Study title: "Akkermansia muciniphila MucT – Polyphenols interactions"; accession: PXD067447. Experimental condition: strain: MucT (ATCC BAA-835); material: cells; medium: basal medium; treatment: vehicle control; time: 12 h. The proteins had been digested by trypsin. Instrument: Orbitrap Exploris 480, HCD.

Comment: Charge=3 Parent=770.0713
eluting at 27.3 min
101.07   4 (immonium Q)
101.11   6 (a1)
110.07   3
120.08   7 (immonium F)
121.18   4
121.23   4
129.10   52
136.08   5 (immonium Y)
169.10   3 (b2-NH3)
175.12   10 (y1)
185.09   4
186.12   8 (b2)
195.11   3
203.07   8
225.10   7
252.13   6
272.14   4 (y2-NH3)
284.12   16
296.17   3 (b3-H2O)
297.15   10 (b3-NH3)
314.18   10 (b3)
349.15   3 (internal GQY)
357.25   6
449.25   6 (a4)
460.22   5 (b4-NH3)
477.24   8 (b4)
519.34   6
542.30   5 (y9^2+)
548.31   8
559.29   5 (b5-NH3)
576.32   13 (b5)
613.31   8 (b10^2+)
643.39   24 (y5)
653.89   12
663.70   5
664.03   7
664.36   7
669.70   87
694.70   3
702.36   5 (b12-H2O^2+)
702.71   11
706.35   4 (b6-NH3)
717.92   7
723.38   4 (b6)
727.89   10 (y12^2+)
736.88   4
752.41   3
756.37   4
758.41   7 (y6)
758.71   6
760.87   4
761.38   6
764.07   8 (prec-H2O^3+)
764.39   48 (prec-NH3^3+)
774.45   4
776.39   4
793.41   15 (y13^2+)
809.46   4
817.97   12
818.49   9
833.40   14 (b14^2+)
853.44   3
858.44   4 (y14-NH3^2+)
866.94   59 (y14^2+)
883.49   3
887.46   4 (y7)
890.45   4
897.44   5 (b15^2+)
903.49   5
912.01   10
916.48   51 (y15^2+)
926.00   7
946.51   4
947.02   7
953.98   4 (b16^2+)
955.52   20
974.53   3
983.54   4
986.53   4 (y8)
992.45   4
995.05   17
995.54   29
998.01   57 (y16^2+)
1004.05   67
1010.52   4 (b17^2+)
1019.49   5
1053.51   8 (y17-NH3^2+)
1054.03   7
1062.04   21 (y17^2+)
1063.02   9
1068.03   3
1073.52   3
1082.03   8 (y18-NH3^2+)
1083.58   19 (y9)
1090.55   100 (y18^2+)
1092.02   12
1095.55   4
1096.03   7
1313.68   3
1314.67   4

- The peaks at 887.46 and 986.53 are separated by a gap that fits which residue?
  gap=99.07; residue=valine (V); residue mass=99.07

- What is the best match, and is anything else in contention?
  KGQYVFMNTRPVEDQLINR
Estimated probability: 99%